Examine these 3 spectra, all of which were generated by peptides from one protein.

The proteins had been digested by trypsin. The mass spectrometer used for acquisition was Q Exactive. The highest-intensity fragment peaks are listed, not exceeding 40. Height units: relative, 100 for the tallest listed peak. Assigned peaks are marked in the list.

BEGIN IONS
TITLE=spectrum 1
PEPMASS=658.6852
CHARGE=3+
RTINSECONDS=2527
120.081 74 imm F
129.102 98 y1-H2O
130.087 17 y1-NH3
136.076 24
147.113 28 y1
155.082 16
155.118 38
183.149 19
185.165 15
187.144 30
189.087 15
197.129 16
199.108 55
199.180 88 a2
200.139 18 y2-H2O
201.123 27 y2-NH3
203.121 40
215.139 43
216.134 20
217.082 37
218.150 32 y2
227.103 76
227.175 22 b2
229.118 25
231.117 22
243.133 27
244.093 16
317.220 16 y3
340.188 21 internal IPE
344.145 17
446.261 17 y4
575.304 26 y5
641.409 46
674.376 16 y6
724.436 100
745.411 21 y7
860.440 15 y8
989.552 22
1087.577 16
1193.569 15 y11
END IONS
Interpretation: LIPELSKADFDAVEEVAK, probability 99%

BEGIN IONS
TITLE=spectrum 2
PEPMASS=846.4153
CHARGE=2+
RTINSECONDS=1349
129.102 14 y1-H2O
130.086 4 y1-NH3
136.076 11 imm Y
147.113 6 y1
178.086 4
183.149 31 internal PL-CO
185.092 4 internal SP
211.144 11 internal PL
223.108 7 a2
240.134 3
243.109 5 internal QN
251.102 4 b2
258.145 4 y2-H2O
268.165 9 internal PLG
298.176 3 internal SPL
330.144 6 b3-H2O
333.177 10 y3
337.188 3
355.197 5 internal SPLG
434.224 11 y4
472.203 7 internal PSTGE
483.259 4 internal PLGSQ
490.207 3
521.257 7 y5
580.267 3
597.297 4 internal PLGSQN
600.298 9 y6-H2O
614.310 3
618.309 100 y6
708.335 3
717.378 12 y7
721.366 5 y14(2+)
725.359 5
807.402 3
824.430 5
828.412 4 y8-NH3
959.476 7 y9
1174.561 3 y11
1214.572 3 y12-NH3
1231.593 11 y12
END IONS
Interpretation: YSPLGSQNQVPSTGEK, probability 99%

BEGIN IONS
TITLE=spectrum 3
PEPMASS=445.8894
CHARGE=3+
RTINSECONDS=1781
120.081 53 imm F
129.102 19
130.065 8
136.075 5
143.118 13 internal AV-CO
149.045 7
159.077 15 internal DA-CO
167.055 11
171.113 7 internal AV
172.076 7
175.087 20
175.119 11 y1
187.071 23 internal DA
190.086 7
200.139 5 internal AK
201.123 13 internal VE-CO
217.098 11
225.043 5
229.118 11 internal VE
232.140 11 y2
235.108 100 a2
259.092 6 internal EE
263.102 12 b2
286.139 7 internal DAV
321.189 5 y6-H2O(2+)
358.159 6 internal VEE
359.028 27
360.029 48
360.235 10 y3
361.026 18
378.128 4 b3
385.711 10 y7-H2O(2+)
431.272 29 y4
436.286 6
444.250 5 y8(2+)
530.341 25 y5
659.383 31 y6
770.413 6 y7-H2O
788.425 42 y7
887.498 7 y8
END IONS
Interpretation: DFDAVEEVAKGR, probability 99%

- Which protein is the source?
  Aldo/keto reductase (AA0117_g1701, A0A177D991, Alternaria alternata).

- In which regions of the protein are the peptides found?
  YSPLGSQNQVPSTGEK (220-235), LIPELSKADFDAVEEVAK (283-300), DFDAVEEVAKGR (291-302).

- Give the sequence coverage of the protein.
  That is 36 of 329 residues, so 11%.